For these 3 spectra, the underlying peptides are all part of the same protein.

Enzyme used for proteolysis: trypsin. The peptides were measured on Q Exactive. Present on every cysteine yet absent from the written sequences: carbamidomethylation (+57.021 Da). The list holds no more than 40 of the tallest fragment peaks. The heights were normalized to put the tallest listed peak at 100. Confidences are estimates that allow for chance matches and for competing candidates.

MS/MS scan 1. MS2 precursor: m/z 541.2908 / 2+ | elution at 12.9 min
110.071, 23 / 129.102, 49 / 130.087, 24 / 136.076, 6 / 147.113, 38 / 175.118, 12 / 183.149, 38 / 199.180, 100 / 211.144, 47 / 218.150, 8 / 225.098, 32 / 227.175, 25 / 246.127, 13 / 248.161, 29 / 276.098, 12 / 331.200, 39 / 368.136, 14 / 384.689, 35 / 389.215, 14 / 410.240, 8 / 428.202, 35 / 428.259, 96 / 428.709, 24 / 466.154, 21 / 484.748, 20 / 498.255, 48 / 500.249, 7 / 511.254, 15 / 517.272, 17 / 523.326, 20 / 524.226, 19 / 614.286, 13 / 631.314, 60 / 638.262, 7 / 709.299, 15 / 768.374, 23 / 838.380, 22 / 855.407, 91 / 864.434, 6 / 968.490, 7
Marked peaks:
- y1, 147.113
- y2, 218.150
- y4, 389.215
- y5, 517.272
- y6, 631.314
- y7, 768.374
- y7²⁺, 384.689
- y8, 855.407
- y8²⁺, 428.202
- y9, 968.490
- y9²⁺, 484.748
- b2, 227.175
- b8, 864.434
- y1-H2O, 129.102
- y1-NH3, 130.087
- y5-NH3, 500.249
- y6-NH3, 614.286
- y8-NH3, 838.380
- a2, 199.180
- int SH, 225.098
- imm H, 110.071
Putative peptide: IISHNQGNAK
Certainty: 99%

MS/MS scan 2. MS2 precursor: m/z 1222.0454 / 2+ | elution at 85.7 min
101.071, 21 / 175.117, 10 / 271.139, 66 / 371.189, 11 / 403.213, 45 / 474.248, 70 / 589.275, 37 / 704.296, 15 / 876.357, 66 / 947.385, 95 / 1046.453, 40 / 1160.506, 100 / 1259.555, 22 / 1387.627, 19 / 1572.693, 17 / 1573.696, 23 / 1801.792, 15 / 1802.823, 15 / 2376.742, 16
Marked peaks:
- y1, 175.117
- y3, 403.213
- y4, 474.248
- y5, 589.275
- y6, 704.296
- y8, 876.357
- y9, 947.385
- y10, 1046.453
- y11, 1160.506
- y12, 1259.555
- y13, 1387.627
- y16, 1572.693
- y18, 1801.792
- b3, 271.139
- int QLE, 371.189
- imm Q, 101.071
- y16 13C, 1573.696
Putative peptide: AAQLEENDGGAQVNVAGDDDAPMR
Certainty: 99%

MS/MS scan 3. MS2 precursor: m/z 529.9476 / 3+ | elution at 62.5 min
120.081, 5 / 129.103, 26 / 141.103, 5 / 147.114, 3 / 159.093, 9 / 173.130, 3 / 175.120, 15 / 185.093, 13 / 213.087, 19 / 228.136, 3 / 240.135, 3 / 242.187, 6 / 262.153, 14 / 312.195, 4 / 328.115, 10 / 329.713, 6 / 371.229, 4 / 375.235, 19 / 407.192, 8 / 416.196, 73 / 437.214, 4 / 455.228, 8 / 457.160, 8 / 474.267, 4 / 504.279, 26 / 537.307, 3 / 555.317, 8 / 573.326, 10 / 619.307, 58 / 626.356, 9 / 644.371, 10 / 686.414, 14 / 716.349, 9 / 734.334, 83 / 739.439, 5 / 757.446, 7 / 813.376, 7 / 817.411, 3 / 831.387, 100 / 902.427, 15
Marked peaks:
- y1, 175.120
- y2, 262.153
- y3, 375.235
- y4, 504.279
- y5, 619.307
- y6, 734.334
- y7, 831.387
- y7²⁺, 416.196
- y8, 902.427
- b2, 242.187
- b3, 371.229
- b5, 573.326
- b6, 686.414
- b7, 757.446
- y7-H2O, 813.376
- y7-H2O²⁺, 407.192
- b5-H2O, 555.317
- b7-H2O, 739.439
- int PD-CO, 185.093
- int PD, 213.087
- int PDD, 328.115
- int PDDE, 457.160
Putative peptide: IKETTLAPDDEISR
Certainty: 99%

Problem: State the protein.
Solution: Splicing factor 3A subunit 1 (SHCRBa_261_O20_F_270, A0A059Q077, Saccharum hybrid).

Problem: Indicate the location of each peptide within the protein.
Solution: IISHNQGNAK (87-96), AAQLEENDGGAQVNVAGDDDAPMR (384-407), IKETTLAPDDEISR (467-480).

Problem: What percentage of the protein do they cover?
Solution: 48 of 802 amino acid residues (6%).